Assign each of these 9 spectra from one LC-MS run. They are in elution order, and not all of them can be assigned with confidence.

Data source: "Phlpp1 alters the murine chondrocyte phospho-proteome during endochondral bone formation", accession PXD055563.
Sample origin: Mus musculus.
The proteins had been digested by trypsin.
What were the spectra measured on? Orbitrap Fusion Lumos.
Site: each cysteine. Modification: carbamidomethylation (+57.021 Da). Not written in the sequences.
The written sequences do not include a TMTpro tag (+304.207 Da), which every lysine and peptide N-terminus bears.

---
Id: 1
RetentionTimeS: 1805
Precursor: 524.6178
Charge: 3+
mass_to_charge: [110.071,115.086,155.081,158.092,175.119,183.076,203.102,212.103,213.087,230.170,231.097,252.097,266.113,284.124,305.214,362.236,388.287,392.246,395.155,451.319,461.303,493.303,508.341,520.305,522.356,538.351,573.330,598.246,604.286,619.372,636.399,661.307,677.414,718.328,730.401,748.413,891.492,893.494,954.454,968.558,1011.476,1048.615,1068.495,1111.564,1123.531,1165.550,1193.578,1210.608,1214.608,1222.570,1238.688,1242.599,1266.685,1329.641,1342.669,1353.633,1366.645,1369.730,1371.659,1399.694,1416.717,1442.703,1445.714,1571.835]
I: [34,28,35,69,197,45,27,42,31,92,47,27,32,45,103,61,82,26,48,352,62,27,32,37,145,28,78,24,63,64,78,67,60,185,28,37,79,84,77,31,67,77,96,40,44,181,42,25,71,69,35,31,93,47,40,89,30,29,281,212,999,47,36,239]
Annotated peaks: 1571.835 precursor, 175.119 y1, 718.328 y8, 305.214 whole tag, 1266.685 b12, 573.330 b4, 158.092 y1-NH3, 661.307 y7, 604.286 y6, 362.236 b1, 1193.578 y13-NH3, 1238.688 a12, 968.558 b8, 1210.608 y13
Interpretation: GPGGPR[Dimethyl]GGPSGGMR
Confidence: likely, 70%
Next best: none in contention

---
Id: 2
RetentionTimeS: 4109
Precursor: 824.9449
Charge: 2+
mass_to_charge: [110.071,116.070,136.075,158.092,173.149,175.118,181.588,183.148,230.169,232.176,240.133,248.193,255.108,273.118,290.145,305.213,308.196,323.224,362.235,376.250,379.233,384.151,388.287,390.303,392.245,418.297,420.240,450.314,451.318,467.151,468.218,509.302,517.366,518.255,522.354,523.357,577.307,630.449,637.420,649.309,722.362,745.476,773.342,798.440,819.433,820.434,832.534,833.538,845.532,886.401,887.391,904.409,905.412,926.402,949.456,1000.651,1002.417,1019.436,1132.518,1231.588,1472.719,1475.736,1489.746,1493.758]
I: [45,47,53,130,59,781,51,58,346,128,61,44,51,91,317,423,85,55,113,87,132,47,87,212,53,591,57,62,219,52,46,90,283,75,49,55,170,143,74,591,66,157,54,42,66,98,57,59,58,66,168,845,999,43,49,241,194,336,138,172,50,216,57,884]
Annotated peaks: 904.409 y9, 175.118 y1, 418.297 b1, 305.213 whole tag, 1019.436 y10, 290.145 y2, 517.366 b2, 390.303 a1, 1002.417 y10-NH3, 1231.588 y12, 887.391 y9-NH3, 745.476 b4, 630.449 b3, 1132.518 y11, 158.092 y1-NH3, 273.118 y2-NH3, 518.255 y4, 886.401 y9-H2O, 773.342 y7-NH3
Interpretation: LVIN[Deamidated]GGNGTVEDR
Confidence: confident, 99%
Next best: none in contention
Modifications: deamidation on N4

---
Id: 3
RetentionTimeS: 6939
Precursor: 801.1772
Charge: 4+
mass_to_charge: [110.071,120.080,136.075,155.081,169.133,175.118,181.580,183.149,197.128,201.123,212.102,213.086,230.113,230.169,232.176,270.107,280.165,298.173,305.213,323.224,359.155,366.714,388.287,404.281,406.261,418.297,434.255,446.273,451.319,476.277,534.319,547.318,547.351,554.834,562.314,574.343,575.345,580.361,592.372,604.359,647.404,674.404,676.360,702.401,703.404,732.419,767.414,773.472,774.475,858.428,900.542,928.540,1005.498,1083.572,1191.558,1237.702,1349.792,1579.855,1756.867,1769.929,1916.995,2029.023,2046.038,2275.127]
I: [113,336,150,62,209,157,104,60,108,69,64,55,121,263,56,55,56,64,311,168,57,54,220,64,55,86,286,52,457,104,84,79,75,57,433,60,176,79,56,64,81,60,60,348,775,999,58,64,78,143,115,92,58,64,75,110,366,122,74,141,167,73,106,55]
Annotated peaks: 732.419 b4, 562.314 b2, 120.080 immonium F, 305.213 whole tag, 434.255 b1, 175.118 y1, 1579.855 y11, 900.542 a6, 1237.702 y8, 928.540 b6, 534.319 a2, 647.404 a3, 547.318 y5, 298.173 int(PVT), 676.360 y6, 554.834 y7²⁺, 280.165 int(PVT-H2O), 406.261 a1, 446.273 y4
Interpretation: EQLGPVTQ[Deamidated]EFWDNLEKETASLR as its M+2 isotope
Confidence: likely, 65%
Next best: EQLGPVTQEFWDNLEKETASLR as its M+3 isotope [unlikely, 15%]; EQLGPVTQEFWDN[Deamidated]LEKETASLR as its M+2 isotope [unlikely, 5%]
A deamidated peptide is hard to tell from a heavier isotope of the unmodified one.

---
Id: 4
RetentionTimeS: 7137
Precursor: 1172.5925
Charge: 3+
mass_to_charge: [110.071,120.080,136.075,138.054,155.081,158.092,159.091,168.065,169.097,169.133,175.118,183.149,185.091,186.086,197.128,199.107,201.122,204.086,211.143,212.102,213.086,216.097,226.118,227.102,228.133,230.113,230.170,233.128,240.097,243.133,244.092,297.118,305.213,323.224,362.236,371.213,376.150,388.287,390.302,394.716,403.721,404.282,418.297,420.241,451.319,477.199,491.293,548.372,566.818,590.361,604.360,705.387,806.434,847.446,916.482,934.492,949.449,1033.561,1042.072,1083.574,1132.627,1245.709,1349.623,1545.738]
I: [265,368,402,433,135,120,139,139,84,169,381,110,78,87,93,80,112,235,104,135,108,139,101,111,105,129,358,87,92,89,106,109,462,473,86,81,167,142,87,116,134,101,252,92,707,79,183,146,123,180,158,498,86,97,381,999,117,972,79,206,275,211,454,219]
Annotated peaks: 934.492 b5, 1033.561 b6, 705.387 b3, 305.213 whole tag, 136.075 immonium Y, 175.118 y1, 916.482 b5-H2O, 1132.627 b7, 1245.709 b8, 491.293 b1, 590.361 b2, 376.150 int(PYD), 159.091 immonium W, 158.092 y1-NH3, 949.449 y8, 806.434 b4, 477.199 int(PYDT)
Interpretation: WVDTQVVLALPYDTPVP[Oxidation]GYMNNTVNTMR as its M+1 isotope
Confidence: possible, 60%
Next best: WVDTQVVLALPYDTPVPGYM[Oxidation]NNTVNTMR as its M+1 isotope [unlikely, 20%]
The doubt is over which residue is modified.

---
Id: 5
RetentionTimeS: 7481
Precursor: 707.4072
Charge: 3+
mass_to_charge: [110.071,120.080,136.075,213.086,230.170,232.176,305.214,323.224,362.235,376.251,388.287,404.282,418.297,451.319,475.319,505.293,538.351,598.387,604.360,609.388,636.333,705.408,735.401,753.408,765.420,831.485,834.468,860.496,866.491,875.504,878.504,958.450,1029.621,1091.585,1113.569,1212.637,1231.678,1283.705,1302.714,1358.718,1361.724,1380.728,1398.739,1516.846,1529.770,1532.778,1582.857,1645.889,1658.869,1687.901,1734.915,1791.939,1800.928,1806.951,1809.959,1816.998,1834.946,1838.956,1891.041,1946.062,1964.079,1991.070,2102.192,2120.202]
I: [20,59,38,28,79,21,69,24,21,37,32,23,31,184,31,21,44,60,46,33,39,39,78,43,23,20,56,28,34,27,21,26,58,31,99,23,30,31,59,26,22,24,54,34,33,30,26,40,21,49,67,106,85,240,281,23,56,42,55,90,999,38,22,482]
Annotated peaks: 2120.202 precursor, 451.319 y1, 1113.569 b8, 305.214 whole tag, 1302.714 y10, 1398.739 b11, 604.360 b3, 538.351 y2, 1645.889 y13, 705.408 b4, 1516.846 y12, 609.388 y3, 475.319 b2, 1231.678 y9, 1582.857 b13, 1380.728 b11-H2O, 1212.637 b9, 362.235 b1
Interpretation: GLETIASDVVSLASK, carrying a sodium ion in place of a proton (+21.982 Da) at an undetermined site
Confidence: probable, 90%
Next best: none in contention

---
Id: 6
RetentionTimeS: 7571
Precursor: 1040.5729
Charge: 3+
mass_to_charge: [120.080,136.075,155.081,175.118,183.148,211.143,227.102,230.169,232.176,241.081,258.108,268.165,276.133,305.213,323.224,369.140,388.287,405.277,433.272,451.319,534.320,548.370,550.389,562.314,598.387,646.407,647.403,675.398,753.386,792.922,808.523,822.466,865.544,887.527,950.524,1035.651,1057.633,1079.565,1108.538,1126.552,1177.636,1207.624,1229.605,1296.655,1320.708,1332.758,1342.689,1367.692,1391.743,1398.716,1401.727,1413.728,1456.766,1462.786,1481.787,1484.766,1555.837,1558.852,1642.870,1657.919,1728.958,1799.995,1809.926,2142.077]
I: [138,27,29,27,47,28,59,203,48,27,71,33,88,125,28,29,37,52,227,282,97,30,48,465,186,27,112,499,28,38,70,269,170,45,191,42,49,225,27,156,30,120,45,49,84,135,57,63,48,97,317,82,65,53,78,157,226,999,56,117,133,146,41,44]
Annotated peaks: 1558.852 y11, 675.398 b3, 562.314 b2, 451.319 y1, 822.466 b4, 433.272 b1, 1079.565 b6, 950.524 b5, 598.387 y2, 865.544 y5, 1799.995 y14, 120.080 immonium F, 1728.958 y13, 305.213 whole tag, 1207.624 b7, 1657.919 y12, 647.403 a3, 534.320 a2, 276.133 int(FQ), 1320.708 b8, 258.108 int(QE), 808.523 y4, 1462.786 b10, 405.277 a1, 1391.743 b9, 183.148 int(PL-CO), 2142.077 b16, 1035.651 y7, 1809.926 b13, 268.165 int(AVP), 155.081 int(GP), 211.143 int(PL)
Interpretation: QEIFQEQLAAVPEFQGLGPLFK with a sodium ion in place of a proton (+21.982 Da); the site is not settled
Confidence: probable, 90%
Next best: none in contention

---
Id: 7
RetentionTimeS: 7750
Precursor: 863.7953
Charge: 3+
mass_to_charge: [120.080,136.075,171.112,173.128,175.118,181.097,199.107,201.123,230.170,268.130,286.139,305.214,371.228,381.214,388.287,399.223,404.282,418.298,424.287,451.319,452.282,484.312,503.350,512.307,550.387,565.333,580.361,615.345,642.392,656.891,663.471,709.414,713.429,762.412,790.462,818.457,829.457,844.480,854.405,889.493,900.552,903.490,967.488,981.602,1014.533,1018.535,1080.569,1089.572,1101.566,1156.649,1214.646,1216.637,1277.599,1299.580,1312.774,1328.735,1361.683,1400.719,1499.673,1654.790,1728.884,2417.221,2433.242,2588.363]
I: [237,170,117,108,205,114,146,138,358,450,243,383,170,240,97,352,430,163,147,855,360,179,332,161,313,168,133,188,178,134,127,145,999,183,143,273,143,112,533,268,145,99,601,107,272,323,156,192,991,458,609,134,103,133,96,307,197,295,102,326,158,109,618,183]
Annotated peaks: 451.319 y1, 305.214 whole tag, 452.282 b1, 1654.790 b11, 120.080 immonium F, 615.345 b2, 762.412 b3, 136.075 immonium Y, 1728.884 y13, 424.287 a1, 709.414 y4, 656.891 y9²⁺, 1277.599 b8, 1312.774 y9
Interpretation: FYFVGDEDLLEIIGNSK with a sodium ion in place of a proton (+21.982 Da) (unlocalised)
Confidence: probable, 90%
Next best: none in contention

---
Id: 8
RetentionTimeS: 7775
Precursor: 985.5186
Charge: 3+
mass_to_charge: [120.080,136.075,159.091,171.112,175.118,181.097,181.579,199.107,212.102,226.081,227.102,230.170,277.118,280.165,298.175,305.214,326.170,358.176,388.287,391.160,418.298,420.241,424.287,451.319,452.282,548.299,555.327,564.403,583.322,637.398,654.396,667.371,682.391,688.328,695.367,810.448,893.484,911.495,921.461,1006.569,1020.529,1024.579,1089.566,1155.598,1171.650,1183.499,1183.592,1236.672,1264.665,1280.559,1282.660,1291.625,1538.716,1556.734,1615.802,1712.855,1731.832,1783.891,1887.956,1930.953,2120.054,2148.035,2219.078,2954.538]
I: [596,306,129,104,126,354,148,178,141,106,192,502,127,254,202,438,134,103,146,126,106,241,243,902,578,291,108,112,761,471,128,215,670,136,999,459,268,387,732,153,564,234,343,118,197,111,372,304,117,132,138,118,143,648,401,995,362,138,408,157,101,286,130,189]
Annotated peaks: 1712.855 y12, 451.319 y1, 583.322 b2, 682.391 b3, 120.080 immonium F, 452.282 b1, 637.398 y2, 810.448 b4, 305.214 whole tag, 1887.956 b14, 1615.802 y11, 911.495 b5, 2148.035 b16, 893.484 b5-H2O, 424.287 a1, 1024.579 b6, 1171.650 b7, 2954.538 precursor, 1930.953 y14, 1006.569 b6-H2O, 212.102 int(PN), 1783.891 y13, 2219.078 b17, 159.091 immonium W, 654.396 a3, 1291.625 y8, 555.327 a2, 171.112 int(AV), 2120.054 a16
Interpretation: FMVQTIFAPPNISDMEAVWK plus a sodium ion in place of a proton (+21.982 Da), site not determined
Confidence: probable, 90%
Next best: none in contention

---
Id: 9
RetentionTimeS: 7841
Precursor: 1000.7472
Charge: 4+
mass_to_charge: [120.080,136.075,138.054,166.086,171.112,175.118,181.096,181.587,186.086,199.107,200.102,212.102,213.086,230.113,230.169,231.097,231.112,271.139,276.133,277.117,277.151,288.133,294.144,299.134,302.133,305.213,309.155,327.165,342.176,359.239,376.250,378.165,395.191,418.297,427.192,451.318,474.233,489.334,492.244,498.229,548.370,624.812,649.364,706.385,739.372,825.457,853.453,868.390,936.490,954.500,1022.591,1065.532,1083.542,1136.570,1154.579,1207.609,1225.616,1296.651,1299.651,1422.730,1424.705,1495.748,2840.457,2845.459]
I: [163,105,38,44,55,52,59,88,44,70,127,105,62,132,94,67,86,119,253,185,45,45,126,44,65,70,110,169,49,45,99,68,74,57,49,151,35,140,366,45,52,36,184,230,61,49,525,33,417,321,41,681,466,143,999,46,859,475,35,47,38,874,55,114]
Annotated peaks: 1154.579 b8, 1495.748 b12, 1225.616 b9, 1065.532 b7-H2O, 853.453 b5, 1296.651 b10, 1083.542 b7, 936.490 b6-H2O, 492.244 y4, 954.500 b6, 276.133 y2-H2O, 706.385 b4, 277.117 y2-NH3, 649.364 b3, 327.165 int(PTQ), 120.080 immonium F, 1136.570 b8-H2O, 489.334 b2, 230.113 int(TQ), 200.102 int(AQ), 294.144 y2, 271.139 int(AAQ), 309.155 int(PTQ-H2O), 136.075 immonium Y, 212.102 int(PN), 376.250 b1, 395.191 y3, 199.107 int(PT), 305.213 whole tag, 378.165 y3-NH3, 231.097 int(TE), 302.133 int(TEA), 213.086 int(DP), 181.096 int(PT-H2O), 171.112 int(GL), 342.176 int(AAAQ), 427.192 int(PNSQ), 825.457 a5, 1207.609 b9-H2O, 277.151 int(YL), 498.229 int(PNSQA), 166.086 y1, 299.134 int(PNS), 186.086 int(GQ), 1424.705 b11, 474.233 y4-H2O
Interpretation: ALCGFTEAAAQAAYLVGVSDPNSQAGQQGLVEPTQF
Confidence: probable, 90%
Next best: none in contention
Modifications: only the fixed ones | Termini: one end was not made by the enzyme